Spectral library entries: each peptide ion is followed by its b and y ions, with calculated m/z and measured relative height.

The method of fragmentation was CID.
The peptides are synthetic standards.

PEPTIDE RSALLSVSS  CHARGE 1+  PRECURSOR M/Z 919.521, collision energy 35
315.178=20 b3
379.182=20 y4
428.262=50 b4
492.266=20 y5
541.346=70 b5
605.350=10 y6
628.378=100 b6
727.446=190 b7
814.478=1000 b8

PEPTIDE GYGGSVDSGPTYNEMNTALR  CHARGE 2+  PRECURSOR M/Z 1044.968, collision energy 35
359.240=60 y3
422.167=30 b5
460.288=80 y4
521.235=30 b6
574.331=180 y5
636.262=100 b7
655.314=30 y11^2+
683.825=30 y12^2+
705.371=360 y6
723.294=70 b8
727.341=30 y13^2+
780.316=70 b9
784.854=40 y14^2+
834.414=300 y7
877.904=40 y16^2+
906.415=50 y17^2+
934.926=350 y18^2+
948.457=810 y8
978.416=60 b11
1016.457=30 y19^2+
1111.520=320 y9
1141.480=160 b12
1212.568=60 y10
1255.523=60 b13
1309.620=1000 y11
1366.642=980 y12
1384.565=80 b14
1453.674=910 y13
1515.606=60 b15
1568.701=790 y14
1629.649=50 b16
1667.769=110 y15
1730.696=40 b17
1754.801=10 y16
1801.733=30 b18
1914.817=80 b19

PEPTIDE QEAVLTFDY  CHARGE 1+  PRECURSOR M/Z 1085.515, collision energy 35
329.146=53 b3
428.214=158 b4
444.177=105 y3
541.298=237 b5
545.224=263 y4
642.346=184 b6
658.308=790 y5
757.377=158 y6
789.414=303 b7
828.414=184 y7
904.441=1000 b8

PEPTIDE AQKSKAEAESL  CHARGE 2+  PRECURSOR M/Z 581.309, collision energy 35
200.103=280 b2
219.134=260 y2
328.198=70 b3
348.177=150 y3
372.206=30 b7^2+
374.198=40 y7^2+
407.725=110 b8^2+
415.230=140 b4
419.214=180 y4
472.246=520 b9^2+
481.761=390 y9^2+
515.762=810 b10^2+
543.325=160 b5
545.791=440 y10^2+
548.256=50 y5
614.362=110 b6
619.293=110 y6
743.405=530 b7
747.388=250 y7
814.442=340 b8
834.420=1000 y8
943.484=590 b9
962.515=890 y9
1030.516=20 b10